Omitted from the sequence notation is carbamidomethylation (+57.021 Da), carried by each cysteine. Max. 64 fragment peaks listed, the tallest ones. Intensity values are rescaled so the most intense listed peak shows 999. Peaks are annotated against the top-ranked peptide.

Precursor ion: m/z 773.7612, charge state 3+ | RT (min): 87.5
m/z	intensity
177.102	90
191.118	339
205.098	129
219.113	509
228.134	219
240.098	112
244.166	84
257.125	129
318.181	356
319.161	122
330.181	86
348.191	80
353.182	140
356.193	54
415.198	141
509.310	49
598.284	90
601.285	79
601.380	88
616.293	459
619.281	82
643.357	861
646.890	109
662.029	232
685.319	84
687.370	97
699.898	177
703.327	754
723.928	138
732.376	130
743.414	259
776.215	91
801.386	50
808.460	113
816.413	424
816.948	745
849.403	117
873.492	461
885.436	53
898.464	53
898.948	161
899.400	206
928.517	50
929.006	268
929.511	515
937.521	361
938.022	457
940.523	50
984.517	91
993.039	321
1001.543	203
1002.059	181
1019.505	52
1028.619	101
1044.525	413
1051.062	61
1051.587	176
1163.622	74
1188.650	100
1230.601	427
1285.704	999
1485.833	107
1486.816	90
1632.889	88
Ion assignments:
| m/z | ion |
|---|---|
| 601.380 | y5 |
| 1028.619 | y9 |
| 1188.650 | y10 |
| 1285.704 | y11 |
| 643.357 | y11++ |
| 699.898 | y12++ |
| 1485.833 | y13 |
| 743.414 | y13++ |
| 1632.889 | y14 |
| 816.948 | y14++ |
| 873.492 | y15++ |
| 937.521 | y16++ |
| 1001.543 | y17++ |
| 219.113 | b2 |
| 318.181 | b3 |
| 928.517 | y16-H2O++ |
| 929.006 | y16-NH3++ |
| 993.039 | y17-NH3++ |
| 191.118 | a2 |
| 228.134 | VQ internal |
| 257.125 | QQ internal |
| 330.181 | LFS-H2O internal |
| 348.191 | LFS internal |
| 356.193 | VQQ internal |
| 929.511 | y16-NH3++ M+1 |
| 938.022 | y16++ M+1 |
Candidate sequences: {"AFVQQLFSLPCVISQARQVK": "99%"}
PTMs: only the fixed ones; Precursor error: +2.1 ppm; Matched intensity: 57%; Bonds covered: 11 of 19; Source protein: Lysine-specific demethylase 5A (KDM5A, P29375); Neutral mass: 2318.262 Da; Order taken from the database: A1-F2, V12-Q15, A16-K20

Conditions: Taxon: Homo sapiens. Conditions of this sample: strain: U2OS; treatment: hydroxyurea; time: 2 h; extract: His10-SUMO-2 conjugate purification (denaturing). Proteins were digested with trypsin. Tandem mass spectra were obtained by HCD.